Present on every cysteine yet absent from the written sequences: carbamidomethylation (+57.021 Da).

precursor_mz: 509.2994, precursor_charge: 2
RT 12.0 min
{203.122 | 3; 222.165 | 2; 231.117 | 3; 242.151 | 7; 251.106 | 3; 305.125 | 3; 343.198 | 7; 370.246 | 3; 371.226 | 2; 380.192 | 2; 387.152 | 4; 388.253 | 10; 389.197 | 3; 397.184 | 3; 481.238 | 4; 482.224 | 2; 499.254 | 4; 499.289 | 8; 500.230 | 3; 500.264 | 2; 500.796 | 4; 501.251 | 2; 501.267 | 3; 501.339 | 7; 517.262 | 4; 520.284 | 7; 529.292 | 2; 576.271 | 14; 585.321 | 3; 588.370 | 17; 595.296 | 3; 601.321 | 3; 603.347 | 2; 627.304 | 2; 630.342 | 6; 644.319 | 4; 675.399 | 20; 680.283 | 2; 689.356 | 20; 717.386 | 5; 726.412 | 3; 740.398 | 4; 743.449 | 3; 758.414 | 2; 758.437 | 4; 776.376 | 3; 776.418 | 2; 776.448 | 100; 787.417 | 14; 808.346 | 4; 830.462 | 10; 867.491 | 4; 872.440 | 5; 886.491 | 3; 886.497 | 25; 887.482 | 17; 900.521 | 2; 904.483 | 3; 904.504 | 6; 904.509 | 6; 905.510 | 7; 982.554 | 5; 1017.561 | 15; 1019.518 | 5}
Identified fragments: 242.15 b2+; 343.20 b3+; 370.25 y3-H2O+; 371.23 y3-NH3+; 388.25 y3+; 499.25 b5-H2O+; 500.23 b5-NH3+; 500.80 parent-NH3++; 501.34 y4+; 517.26 b5+; 588.37 y5+; 630.34 b6+; 675.40 y6+; 740.40 b7-H2O+; 758.41 b7+; 758.44 y7-H2O+; 776.45 y7+; 886.50 y8-H2O+; 887.48 y8-NH3+; 904.51 y8+
Possible sequences:
#1 IQTSSIQLK: confident
Formula: C44H80N12O15
Calculated monoisotopic mass: 1016.5866 Da
Mass error: -2.3 ppm
Explained intensity: 54%
Backbone bonds with an ion: 7 of 8
Source protein: DNA topoisomerase 1 (TOP1, P04786)
Residues: 702-710
Organism: Saccharomyces cerevisiae

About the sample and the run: Derived from Saccharomyces cerevisiae. Experimental condition: strain: BY4741; material: isolated vacuoles; genotype: vps35 deletion; time: stationary phase. Digestion enzyme: trypsin. Tandem mass spectra were obtained on timsTOF Pro.